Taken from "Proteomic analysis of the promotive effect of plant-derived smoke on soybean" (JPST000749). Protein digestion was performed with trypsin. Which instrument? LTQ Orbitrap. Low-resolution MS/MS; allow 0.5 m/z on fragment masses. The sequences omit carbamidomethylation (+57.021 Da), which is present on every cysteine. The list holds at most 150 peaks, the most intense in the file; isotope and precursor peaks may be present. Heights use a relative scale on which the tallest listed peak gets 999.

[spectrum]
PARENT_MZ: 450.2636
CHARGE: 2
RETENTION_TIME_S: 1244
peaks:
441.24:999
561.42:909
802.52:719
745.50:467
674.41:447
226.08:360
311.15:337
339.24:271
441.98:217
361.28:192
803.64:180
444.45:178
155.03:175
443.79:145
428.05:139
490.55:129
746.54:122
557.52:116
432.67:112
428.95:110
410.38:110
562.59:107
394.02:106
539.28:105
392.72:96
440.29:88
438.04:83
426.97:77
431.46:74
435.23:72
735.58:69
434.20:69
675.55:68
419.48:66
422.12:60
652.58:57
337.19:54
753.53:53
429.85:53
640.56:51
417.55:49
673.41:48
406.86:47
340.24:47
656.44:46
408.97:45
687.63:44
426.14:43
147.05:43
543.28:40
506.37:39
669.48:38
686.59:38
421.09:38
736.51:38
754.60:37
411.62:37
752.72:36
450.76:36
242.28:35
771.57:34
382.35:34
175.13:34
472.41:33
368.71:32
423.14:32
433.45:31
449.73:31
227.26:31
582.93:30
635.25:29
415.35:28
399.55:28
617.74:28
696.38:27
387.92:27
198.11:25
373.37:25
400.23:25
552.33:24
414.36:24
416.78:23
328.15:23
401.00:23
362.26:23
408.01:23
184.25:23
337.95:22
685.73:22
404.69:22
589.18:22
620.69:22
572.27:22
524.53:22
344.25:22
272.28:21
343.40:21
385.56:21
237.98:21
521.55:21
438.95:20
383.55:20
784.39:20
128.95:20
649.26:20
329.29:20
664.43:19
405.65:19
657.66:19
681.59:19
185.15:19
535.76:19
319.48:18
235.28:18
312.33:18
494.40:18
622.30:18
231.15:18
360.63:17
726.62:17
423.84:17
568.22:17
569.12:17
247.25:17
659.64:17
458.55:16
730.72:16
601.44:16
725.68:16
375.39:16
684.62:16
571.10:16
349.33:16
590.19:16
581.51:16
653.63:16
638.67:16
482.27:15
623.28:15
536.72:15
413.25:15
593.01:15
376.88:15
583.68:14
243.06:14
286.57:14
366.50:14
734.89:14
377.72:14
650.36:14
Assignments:
147.05	y1 +K
361.28	y3 +TL
561.42	y5 +AE
674.41	y6 +I
745.50	y7 +A
802.52	y8 +G
155.03	b2 +PG
226.08	b3 +A
339.24	b4 +I
410.38	b5 +A
539.28	b6 +E
753.53	b8 +TL
344.25	y3-NH3
656.44	y6-H2O
392.72	y8-H2O²⁺
198.11	a3
441.24	prec-H2O²⁺
362.26	y3 13C
562.59	y5 13C
675.55	y6 13C
746.54	y7 13C
803.64	y8 13C
Peptide matches:
* PGAIAETLK | 0.99
Formula: C40H70N10O13
Mass error: +0.3 ppm
Share of listed intensity explained: 53%
Cleavages seen: 7 of 8
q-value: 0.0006
Neutral mass: 898.513 Da